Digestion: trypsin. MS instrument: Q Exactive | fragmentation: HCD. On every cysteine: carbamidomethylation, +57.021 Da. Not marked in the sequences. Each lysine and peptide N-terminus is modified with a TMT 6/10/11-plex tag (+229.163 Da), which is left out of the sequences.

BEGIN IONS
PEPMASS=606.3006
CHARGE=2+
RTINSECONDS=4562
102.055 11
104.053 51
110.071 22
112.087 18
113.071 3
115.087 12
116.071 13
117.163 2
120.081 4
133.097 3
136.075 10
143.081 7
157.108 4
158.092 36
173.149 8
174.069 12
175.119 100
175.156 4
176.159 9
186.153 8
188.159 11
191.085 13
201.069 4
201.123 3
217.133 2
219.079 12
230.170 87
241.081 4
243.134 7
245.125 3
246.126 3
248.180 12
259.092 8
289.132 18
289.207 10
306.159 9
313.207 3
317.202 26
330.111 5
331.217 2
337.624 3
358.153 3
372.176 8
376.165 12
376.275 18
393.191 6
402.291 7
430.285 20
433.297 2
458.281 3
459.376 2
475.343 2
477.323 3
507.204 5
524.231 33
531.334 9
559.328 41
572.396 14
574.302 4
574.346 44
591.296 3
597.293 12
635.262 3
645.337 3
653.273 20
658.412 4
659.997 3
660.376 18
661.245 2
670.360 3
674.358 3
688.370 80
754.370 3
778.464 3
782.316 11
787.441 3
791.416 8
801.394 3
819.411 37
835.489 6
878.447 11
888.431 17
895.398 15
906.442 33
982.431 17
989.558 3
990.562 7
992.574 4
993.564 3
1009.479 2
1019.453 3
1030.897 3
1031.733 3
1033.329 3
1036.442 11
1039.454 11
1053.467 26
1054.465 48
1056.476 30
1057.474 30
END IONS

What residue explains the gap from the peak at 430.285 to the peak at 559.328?
A gap of 129.043 fits glutamate (E), residue mass 129.043.

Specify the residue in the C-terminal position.
R (arginine).

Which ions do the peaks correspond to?
y(1) 175.119, y(2) 306.159, y(3) 393.191, y(4) 524.231, y(5) 653.273, y(6) 782.316, y(7) 895.398, b(1) 317.202, b(2) 430.285, b(3) 559.328, b(4) 688.370, b(5) 819.411, b(6) 906.442, y(1)-H2O 157.108, y(1)-NH3 158.092, y(2)-NH3 289.132, y(3)-NH3 376.165, y(4)-NH3 507.204, y(5)-H2O 635.262, b(4)-H2O 670.360, b(5)-H2O 801.394, b(6)-H2O 888.431, a(1) 289.207, a(2) 402.291, a(3) 531.334, a(4) 660.376, a(5) 791.416, a(6) 878.447, parent-H2O²⁺ 597.293, internal MS-CO 191.085, internal MS-H2O 201.069, internal MS 219.079, internal EE-H2O 241.081, internal LE 243.134, internal EE 259.092, internal LEE 372.176, imm. E 102.055, imm. M 104.053, imm. R-NH3 112.087, cleaved tag 230.170

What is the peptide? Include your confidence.
  SLEEMSMR (almost certain, 99%)

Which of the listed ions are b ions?
b1, b2, b3, b4, b5 and b6.

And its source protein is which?
Unconventional myosin-XVIIIa (Myo18a, Q9JMH9), residues 35 to 42.